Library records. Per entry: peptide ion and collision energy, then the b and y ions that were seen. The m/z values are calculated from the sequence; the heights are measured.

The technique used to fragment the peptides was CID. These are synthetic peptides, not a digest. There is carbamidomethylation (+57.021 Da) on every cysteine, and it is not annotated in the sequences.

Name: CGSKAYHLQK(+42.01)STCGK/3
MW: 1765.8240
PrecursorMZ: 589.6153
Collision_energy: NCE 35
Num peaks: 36
204.134 80 y2
217.097 30 b4++
218.059 150 b2
276.626 40 y5++
305.091 170 b3
334.147 20 b6++
361.679 30 y6++
364.165 160 y3
402.677 480 b7++
425.708 140 y7++
433.186 80 b4
459.219 579 b8++
465.213 270 y4
482.250 769 y8++
504.223 140 b5
523.248 559 b9++
550.779 270 y9++
552.245 969 y5
608.301 380 b10++
632.311 160 y10++
651.817 130 b11++
667.287 490 b6
702.340 170 b12++
722.350 999 y6
731.877 350 y12++
775.393 340 y13++
782.356 130 b13++
804.346 949 b7
810.867 260 b14++
850.409 739 y7
917.430 150 b8
963.493 460 y8
1045.488 40 b9
1100.552 50 y9
1215.594 30 b10
1263.615 30 y10

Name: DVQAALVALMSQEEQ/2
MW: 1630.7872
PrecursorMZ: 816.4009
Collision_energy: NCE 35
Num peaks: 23
276.119 18 y2
343.161 36 b3
405.162 73 y3
414.198 36 b4
485.235 145 b5
533.220 109 y4
598.320 363 b6
620.252 454 y5
697.388 799 b7
751.293 726 y6
768.425 527 b8
864.377 472 y7
881.509 745 b9
935.414 999 y8
1012.550 581 b10
1034.482 436 y9
1099.582 236 b11
1147.566 164 y10
1218.604 54 y11
1227.640 73 b12
1289.641 18 y12
1356.683 145 b13
1485.725 472 b14

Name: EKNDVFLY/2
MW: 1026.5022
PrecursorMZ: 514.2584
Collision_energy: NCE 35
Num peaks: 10
182.081 999 y1
295.165 517 y2
423.721 190 b7++
442.234 551 y3
487.215 52 b4
541.302 34 y4
586.283 224 b5
733.352 190 b6
770.372 69 y6
846.436 689 b7

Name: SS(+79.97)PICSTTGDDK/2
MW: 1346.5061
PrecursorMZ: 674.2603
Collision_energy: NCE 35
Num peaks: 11
262.140 10 y2
377.167 10 y3
434.188 20 y4
535.236 20 y5
547.245 180 y10++
625.205 999 b5
636.284 10 y6
723.316 50 y7
883.346 60 y8
996.430 50 y9
1093.483 20 y10

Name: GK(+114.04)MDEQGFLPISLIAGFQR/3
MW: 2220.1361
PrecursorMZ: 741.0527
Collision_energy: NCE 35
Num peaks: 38
300.167 10 b2
303.178 30 y2
431.207 10 b3
446.256 20 y8++
450.246 160 y3
504.216 20 b8++
507.267 999 y4
546.234 10 b4
551.324 270 y10++
560.758 70 b9++
578.305 480 y5
607.866 110 y11++
609.285 30 b10++
665.827 140 b11++
675.277 40 b5
681.401 10 y12++
691.389 370 y6
709.343 130 b12++
765.885 130 b13++
773.941 20 y14++
803.335 40 b6
804.473 100 y7
822.427 170 b14++
838.462 10 y15++
857.945 370 b15++
860.357 30 b7
886.456 180 b16++
891.505 140 y8
895.975 10 y16++
959.990 70 b17++
961.496 40 y17++
1004.589 20 y9
1007.425 110 b8
1024.020 100 b18++
1101.641 140 y10
1120.509 250 b9
1214.726 10 y11
1330.646 10 b11

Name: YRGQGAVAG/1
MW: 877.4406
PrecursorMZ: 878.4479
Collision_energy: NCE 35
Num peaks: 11
320.172 320 b2
374.203 50 y5
377.193 110 b3
502.262 90 y6
505.252 190 b4
559.283 190 y7
562.273 170 b5
633.310 170 b6
715.385 849 y8
732.379 360 b7
803.416 999 b8

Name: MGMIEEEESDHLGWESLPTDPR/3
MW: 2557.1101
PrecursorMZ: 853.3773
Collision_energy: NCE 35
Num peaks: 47
272.172 400 y2
320.110 20 b3
387.199 10 y3
433.194 20 b4
550.772 20 y9++
562.236 40 b5
579.283 20 y10++
585.299 699 y5
635.825 20 y11++
644.745 30 b11++
691.279 70 b6
698.383 80 y6
701.287 20 b12++
704.354 50 y12++
729.797 60 b13++
761.868 40 y13++
785.415 220 y7
805.384 70 y14++
820.322 40 b7
822.837 200 b14++
869.905 30 y15++
887.358 270 b15++
914.458 130 y8
930.874 250 b16++
934.427 60 y16++
949.364 60 b8
987.416 519 b17++
998.948 120 y17++
1035.943 40 b18++
1036.396 100 b9
1063.469 250 y18++
1086.467 30 b19++
1100.537 60 y9
1120.011 130 y19++
1143.980 999 b20++
1151.423 30 b10
1157.559 60 y10
1185.531 40 y20++
1192.506 40 b21++
1214.042 90 y21++
1270.643 10 y11
1288.482 30 b11
1401.566 30 b12
1458.588 40 b13
1644.667 50 b14
1773.709 30 b15
1973.826 70 b17

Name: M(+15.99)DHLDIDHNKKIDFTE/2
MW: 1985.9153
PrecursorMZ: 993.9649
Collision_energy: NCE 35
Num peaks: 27
400.129 40 b3
513.213 50 b4
618.277 20 b10++
624.288 20 y5
628.240 190 b5
682.325 50 b11++
737.862 30 y12++
738.867 280 b12++
741.324 110 b6
752.383 150 y6
794.404 40 y13++
796.380 450 b13++
856.351 450 b7
862.934 999 y14++
869.914 180 b14++
880.477 90 y7
920.438 430 b15++
1107.452 40 b9
1131.579 450 y9
1235.547 90 b10
1246.606 110 y10
1359.690 190 y11
1363.642 60 b11
1474.717 60 y12
1476.726 20 b12
1587.801 30 y13
1591.753 10 b13

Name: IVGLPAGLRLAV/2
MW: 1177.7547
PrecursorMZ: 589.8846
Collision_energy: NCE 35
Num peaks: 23
213.160 50 b2
270.181 180 b3
302.207 10 y3
383.265 220 b4
398.756 50 y8++
439.285 30 b9++
455.298 20 y9++
458.309 30 y4
480.318 20 b5
483.808 70 y10++
495.827 30 b10++
531.345 200 b11++
533.343 80 y11++
551.355 50 b6
571.393 589 y5
608.377 20 b7
628.414 20 y6
699.451 20 y7
721.461 20 b8
796.504 999 y8
877.562 20 b9
966.609 130 y10
990.646 20 b10